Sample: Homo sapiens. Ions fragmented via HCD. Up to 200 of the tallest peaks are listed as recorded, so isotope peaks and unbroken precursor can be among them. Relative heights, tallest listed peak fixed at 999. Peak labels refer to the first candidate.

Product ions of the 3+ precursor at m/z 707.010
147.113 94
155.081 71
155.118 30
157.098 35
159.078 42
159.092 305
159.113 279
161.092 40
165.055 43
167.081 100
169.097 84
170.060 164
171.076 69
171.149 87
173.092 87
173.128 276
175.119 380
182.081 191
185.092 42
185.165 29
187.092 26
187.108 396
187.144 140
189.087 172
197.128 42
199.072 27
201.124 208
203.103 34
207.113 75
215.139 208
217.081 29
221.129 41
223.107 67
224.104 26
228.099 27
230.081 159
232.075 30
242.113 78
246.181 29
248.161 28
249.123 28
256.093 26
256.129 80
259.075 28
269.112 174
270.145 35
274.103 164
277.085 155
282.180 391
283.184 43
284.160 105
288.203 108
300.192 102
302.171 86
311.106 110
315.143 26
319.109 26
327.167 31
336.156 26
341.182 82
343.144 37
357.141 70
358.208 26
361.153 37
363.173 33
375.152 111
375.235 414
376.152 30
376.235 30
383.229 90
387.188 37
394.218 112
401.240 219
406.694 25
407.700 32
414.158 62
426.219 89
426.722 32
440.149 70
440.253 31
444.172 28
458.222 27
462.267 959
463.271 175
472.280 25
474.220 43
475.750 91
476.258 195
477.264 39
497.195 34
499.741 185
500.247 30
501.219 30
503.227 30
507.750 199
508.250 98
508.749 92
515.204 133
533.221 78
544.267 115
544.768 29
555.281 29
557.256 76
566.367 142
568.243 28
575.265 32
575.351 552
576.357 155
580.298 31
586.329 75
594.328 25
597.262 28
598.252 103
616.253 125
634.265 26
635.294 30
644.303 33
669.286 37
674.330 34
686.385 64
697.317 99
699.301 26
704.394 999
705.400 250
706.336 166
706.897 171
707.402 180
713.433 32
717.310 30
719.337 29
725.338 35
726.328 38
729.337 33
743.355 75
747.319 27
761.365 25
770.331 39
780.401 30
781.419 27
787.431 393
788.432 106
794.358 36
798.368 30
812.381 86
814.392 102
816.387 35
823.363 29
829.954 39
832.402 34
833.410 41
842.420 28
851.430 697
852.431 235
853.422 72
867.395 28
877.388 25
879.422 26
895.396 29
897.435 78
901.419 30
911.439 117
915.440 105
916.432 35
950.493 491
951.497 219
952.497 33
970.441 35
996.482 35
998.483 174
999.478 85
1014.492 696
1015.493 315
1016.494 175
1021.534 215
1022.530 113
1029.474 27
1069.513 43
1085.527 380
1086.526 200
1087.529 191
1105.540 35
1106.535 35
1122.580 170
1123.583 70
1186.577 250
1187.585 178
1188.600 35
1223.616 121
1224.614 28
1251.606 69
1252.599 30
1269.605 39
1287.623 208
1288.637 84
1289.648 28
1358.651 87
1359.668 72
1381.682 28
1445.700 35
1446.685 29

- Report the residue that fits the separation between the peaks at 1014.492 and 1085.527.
  The step is 71.035; alanine (A) has residue mass 71.037 and matches it.

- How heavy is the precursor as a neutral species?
  (m/z − 1.00728) × 3 = 2118.008 Da.

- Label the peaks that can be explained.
  175.12: y1 +R, 288.20: y2 +L, 375.24: y3 +S, 462.27: y4 +S, 575.35: y5 +L, 704.39: y6 +E, 851.43: y7 +M[+15.9949], 426.22: y7++, 1014.49: y8 +Y, 507.75: y8++, 1085.53: y9 +A, 1186.58: y10 +T, 215.14: b2 +TI, 1105.54: b11, 358.21: y3-NH3, 686.39: y6-H2O, 787.43: y7-CH4SO, 833.41: y7-H2O, 394.22: y7-CH4SO++, 950.49: y8-CH4SO, 996.48: y8-H2O, 475.75: y8-CH4SO++, 1021.53: y9-CH4SO, 1122.58: y10-CH4SO, 197.13: b2-H2O, 544.27: b11-H2O++, 187.14: a2, 155.08: int(TA-H2O), 159.08: int(SA), 161.09: int(TS-CO), 171.08: int(TS-H2O), 173.09: int(TA), 173.13: int(LS-CO), 189.09: int(TS), 199.07: int(DT-H2O), 201.12: int(LS), 217.08: int(DT), 259.08: int(M[+15.9949]E-H2O), 277.09: int(M[+15.9949]E), 311.11: int(YM[+15.9949]), 336.16: int(TAY), 375.15: int(DTSA), 401.24: int(LSSL), 440.15: int(YM[+15.9949]E), 376.15: int(DTSA) isotope, 376.24: y3 isotope, 426.72: y7++ isotope, 463.27: y4 isotope, 508.25: y8++ isotope, 508.75: y8++ 2nd isotope, 544.77: b11-H2O++ isotope, 576.36: y5 isotope, 705.40: y6 isotope, 788.43: y7-CH4SO isotope, 852.43: y7 isotope, 951.50: y8-CH4SO isotope, 952.50: y8-CH4SO 2nd isotope, 1015.49: y8 isotope, 1016.49: y8 2nd isotope, 1022.53: y9-CH4SO isotope, 1086.53: y9 isotope, 1087.53: y9 2nd isotope, 1106.54: b11 isotope, 1123.58: y10-CH4SO isotope, 1187.59: y10 isotope

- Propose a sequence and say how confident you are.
  TITRDTSASTAYM[+15.9949]ELSSLR
Confidence in the match: very likely